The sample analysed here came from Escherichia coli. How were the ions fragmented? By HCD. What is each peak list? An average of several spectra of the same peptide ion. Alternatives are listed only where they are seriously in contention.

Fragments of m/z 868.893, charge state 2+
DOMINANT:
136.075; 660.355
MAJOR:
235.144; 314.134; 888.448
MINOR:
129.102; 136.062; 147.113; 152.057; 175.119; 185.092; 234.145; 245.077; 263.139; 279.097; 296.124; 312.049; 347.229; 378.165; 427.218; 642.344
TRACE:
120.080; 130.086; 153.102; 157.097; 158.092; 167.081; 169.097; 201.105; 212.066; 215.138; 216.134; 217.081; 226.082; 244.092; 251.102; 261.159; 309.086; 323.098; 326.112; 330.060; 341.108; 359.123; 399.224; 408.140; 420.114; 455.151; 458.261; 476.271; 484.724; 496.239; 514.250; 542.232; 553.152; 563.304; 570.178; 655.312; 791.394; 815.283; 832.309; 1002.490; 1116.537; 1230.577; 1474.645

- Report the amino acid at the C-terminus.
  Residue: lysine (K).

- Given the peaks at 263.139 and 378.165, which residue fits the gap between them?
  Measured gap 115.026 versus residue mass 115.027: a match to aspartate (D).

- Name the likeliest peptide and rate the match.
  VYDENNNPMPSELSK, probability 0.99

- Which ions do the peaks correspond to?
  129.102: y1-H2O
130.086: y1-NH3
136.075: imm(Y)
147.113: y1
157.097: internal-PS-CO
167.081: internal-PS-H2O
185.092: internal-PS
216.134: y2-H2O
217.081: internal-SE
226.082: internal-EN-H2O
234.145: y2
235.144: a2
244.092: internal-EN
245.077: internal-DE
251.102: internal-YD-CO
263.139: b2
279.097: internal-YD
296.124: internal-PSE-H2O
314.134: internal-PSE
341.108: internal-DEN-H2O
347.229: y3
359.123: internal-DEN
378.165: b3
408.140: internal-YDE
427.218: internal-PSEL
458.261: y4-H2O
476.271: y4
514.250: internal-PSELS
542.232: internal-PMPSE
563.304: y5
642.344: y6-H2O
655.312: internal-PMPSEL
660.355: y6
791.394: y7
832.309: b7-NH3
888.448: y8
1002.490: y9
1116.537: y10
1230.577: y11
1474.645: y13

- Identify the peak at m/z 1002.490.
  m/z 1002.490 is due to y9, that is, the last 9 residues (NPMPSELSK), charge 1+.

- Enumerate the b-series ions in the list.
  b2 and b3.

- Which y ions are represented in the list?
  y1, y2, y3, y4, y5, y6, y7, y8, y9, y10, y11 and y13.